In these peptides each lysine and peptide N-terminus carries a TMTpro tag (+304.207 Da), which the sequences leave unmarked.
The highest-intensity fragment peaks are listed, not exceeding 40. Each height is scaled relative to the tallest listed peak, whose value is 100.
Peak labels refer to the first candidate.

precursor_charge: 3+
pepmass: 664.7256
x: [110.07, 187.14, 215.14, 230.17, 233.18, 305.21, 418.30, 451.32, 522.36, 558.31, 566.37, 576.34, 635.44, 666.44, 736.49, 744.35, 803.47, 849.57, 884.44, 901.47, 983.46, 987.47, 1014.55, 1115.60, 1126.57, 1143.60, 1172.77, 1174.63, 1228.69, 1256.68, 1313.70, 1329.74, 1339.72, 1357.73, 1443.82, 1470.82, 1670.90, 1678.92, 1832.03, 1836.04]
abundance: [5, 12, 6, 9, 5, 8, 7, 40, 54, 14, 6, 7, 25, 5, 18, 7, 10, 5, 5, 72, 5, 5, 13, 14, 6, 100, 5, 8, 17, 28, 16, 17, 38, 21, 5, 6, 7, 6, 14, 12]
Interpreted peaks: 1143.60 [b7] | 901.47 [b5] | 522.36 [y2] | 451.32 [y1] | 1339.72 [b9-18] | 1256.68 [b8] | 635.44 [y3] | 1357.73 [b9] | 736.49 [y4] | 1329.74 [a9] | 1228.69 [a8] | 1115.60 [a7] | 1014.55 [b6] | 187.14 [LT-28 internal] | 305.21 [whole tag] | 576.34 [b2] | 215.14 [LT internal] | 1126.57 [b7-17] | 1470.82 [b10] | 884.44 [b5-17] | 849.57 [y5]
Candidates:
* RDID(-18.01)DLELTLAK, 45%
* RDIDD(-18.01)LELTLAK, 45%
Same sequence; the site is what is uncertain.
From protein: Myosin-7 (MYH7, P12883)
Residues: 952-963

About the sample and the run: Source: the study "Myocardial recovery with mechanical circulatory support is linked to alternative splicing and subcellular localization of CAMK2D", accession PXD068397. Taxon: Homo sapiens. Proteolysis: trypsin. Acquisition instrument: Q Exactive HF-X. The peak lists were processed by MaxQuant, which moves fragments of known charge to their 1+ m/z.